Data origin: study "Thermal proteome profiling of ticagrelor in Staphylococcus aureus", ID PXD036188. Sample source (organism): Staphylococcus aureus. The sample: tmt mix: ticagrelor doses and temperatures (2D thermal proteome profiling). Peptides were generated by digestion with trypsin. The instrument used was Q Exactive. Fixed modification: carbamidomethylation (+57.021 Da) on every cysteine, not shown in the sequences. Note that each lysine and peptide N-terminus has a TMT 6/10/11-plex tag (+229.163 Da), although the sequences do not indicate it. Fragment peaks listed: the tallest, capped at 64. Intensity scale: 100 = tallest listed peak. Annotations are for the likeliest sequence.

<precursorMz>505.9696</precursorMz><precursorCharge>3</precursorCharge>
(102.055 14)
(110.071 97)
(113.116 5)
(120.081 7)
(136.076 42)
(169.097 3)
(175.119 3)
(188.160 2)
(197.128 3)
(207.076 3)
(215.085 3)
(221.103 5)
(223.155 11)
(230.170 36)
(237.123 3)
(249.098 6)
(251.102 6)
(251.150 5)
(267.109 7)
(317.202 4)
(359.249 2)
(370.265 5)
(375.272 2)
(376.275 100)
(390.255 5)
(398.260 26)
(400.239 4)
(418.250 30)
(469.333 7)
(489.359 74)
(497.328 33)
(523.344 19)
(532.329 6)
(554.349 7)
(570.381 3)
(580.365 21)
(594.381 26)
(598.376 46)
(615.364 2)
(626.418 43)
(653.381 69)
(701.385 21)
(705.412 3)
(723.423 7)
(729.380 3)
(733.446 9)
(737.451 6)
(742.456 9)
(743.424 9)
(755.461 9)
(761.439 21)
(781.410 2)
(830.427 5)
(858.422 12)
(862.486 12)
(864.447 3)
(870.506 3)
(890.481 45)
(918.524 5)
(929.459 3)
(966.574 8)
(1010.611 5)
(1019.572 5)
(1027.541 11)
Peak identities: 376.275 y1; 489.359 y2; 626.418 y3; 755.461 y4; 918.524 y5; 1019.572 y6; 398.260 b2; 497.328 b3; 598.376 b4; 761.439 b5; 890.481 b6; 1027.541 b7; 359.249 y1-NH3; 737.451 y4-H2O; 580.365 b4-H2O; 743.424 b5-H2O; 370.265 a2; 469.333 a3; 570.381 a4; 733.446 a5; 862.486 a6; 223.155 int(HI-CO); 249.098 int(EH-H2O); 251.150 int(HI); 267.109 int(EH); 102.055 E immonium; 110.071 H immonium; 136.076 Y immonium; 230.170 tag ion
Proposed peptide: PAVTYEHIK
Assignment confidence: 0.99
Other possibilities: none found
Mods: only the fixed ones; Formula: C65[13C]8H116N14[15N]2O18; Monoisotopic mass: 1514.8863 Da; Backbone bonds with an ion: 7 of 8; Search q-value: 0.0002; Protein match: Queuine tRNA-ribosyltransferase (tgt, P66904); Location: 2-10; Measured neutral mass: 1514.887 Da